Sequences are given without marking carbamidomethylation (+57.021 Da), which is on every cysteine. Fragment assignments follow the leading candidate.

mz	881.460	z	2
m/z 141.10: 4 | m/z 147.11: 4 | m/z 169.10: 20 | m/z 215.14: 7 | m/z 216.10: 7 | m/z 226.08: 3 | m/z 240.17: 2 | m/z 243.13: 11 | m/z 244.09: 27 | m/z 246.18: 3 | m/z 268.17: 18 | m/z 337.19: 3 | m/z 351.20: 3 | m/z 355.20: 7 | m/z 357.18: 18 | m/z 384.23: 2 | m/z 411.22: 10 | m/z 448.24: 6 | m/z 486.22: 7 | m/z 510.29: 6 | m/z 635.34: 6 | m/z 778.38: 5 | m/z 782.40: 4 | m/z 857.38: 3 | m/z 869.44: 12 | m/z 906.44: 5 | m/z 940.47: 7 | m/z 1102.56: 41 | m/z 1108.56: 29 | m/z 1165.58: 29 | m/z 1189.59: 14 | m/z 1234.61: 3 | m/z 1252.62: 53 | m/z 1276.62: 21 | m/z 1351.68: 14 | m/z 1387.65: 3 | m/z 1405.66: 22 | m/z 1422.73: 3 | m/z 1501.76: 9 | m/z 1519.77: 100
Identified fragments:
147.11 → y1
635.34 → y7
782.40 → y8
869.44 → y9
940.47 → y10
1108.56 → y12
1165.58 → y13
1252.62 → y14
1351.68 → y15
1422.73 → y16
1519.77 → y17
243.13 → b2
411.22 → b4
510.29 → b5
1234.61 → y14-H2O
1501.76 → y17-H2O
215.14 → a2
141.10 → PA-CO internal
169.10 → PA internal
268.17 → PAV internal
355.20 → PAVS internal
Hits:
- IEPAVSGPAASFGTSATAK | 90%
Molecular formula: C77H124N20O27
Matched intensity: 65%
Backbone bonds with an ion: 11 of 18
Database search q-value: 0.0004
Residues the ladder does not order: I1-E2, P8-A9, G13-A18

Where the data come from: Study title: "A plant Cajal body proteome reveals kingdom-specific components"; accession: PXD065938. Source organism: Nicotiana benthamiana. Conditions of this sample: material: leaf nuclear fractions and isolated Cajal bodies; extract: fluorescence-activated sorted nuclei and particles, crosslink reversed; method: label-free, Orbitrap Exploris 480, top20 HCD; pooled peak list. The peptides come from proteins digested with trypsin. The software merged each recognised isotope cluster into one peak at charge 1.